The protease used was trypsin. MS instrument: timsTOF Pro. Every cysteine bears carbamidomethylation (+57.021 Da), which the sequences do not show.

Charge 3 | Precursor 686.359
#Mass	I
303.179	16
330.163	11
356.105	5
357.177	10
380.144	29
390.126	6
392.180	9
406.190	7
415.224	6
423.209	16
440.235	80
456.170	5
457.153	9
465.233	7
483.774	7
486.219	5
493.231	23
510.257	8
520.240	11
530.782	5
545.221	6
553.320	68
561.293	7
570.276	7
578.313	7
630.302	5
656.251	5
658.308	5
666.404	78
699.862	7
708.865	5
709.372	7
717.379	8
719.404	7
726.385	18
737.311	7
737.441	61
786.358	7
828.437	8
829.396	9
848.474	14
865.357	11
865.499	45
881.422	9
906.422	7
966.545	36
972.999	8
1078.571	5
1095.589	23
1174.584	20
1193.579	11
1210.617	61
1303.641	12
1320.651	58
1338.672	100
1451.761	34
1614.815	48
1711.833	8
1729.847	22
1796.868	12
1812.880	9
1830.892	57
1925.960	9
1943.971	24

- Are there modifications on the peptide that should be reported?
  None.

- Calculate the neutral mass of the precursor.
  The neutral mass is 2056.055 Da, from (m/z − 1.00728) × 3.

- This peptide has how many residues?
  Residue count: 17.

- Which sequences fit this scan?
  ILTDYLQDETQALIHQR
Confidence in the match: 99%
Next best: none found

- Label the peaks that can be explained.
  y(2) = 303.18, y(3) = 440.24, y(4) = 553.32, y(5) = 666.40, y(6) = 737.44, y(7) = 865.50, y(8) = 966.55, y(8)^2+ = 483.77, y(9) = 1095.59, y(10) = 1210.62, y(11) = 1338.67, y(12) = 1451.76, y(12)^2+ = 726.39, y(13) = 1614.82, y(14) = 1729.85, y(15) = 1830.89, y(16) = 1943.97, y(3)-NH3 = 423.21, y(7)-NH3 = 848.47, y(9)-NH3 = 1078.57, y(10)-NH3 = 1193.58, y(12)-H2O^2+ = 717.38, y(14)-H2O = 1711.83, y(15)-H2O = 1812.88, y(16)-H2O = 1925.96, int. LTD = 330.16, int. LQD = 357.18, int. TDY = 380.14, int. DYL = 392.18, int. LQDE = 486.22, int. LTDY = 493.23, int. DYLQ = 520.24

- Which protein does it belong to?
  Sulfhydryl oxidase (LOC113107130, A0A6P6PYT6, Carassius auratus), residues 547 to 563 (shared; other genes: 2).

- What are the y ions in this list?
  y2, y3, y4, y5, y6, y7, y8, y9, y10, y11, y12, y13, y14, y15 and y16.